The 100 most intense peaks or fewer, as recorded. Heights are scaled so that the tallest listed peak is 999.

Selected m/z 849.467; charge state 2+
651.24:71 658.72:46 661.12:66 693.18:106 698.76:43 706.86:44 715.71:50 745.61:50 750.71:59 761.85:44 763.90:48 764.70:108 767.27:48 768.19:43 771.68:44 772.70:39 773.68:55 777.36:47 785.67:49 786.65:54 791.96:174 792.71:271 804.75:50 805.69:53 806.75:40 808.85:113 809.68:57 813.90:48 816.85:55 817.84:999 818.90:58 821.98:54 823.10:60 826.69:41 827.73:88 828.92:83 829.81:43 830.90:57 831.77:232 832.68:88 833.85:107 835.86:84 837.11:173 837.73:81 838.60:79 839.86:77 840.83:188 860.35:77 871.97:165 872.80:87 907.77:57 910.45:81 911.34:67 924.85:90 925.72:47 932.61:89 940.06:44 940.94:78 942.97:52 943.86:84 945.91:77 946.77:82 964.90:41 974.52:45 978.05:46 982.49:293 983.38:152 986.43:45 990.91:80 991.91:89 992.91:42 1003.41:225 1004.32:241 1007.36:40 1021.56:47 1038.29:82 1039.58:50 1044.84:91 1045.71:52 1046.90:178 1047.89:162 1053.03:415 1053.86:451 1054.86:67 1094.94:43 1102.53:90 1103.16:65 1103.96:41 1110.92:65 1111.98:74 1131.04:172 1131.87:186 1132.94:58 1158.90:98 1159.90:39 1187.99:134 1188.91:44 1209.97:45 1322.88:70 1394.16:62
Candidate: VVDLLNHM[Oxidation]ATVLAASK
Estimated confidence: probable, 90%
Theoretical neutral mass: 1696.9182 Da
Explained intensity: 1%
Backbone bonds with an ion: 1 of 15
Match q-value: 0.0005
Order not shown by the fragments: V1-D3, L4-K16
Marked peaks:
693.18	y13²⁺

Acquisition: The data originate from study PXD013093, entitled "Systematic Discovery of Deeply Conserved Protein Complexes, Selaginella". The sample was sourced from Selaginella moellendorffii. The proteins underwent trypsin digestion. Acquisition instrument: Orbitrap Fusion Lumos. Fragment m/z values are accurate only to about 0.5.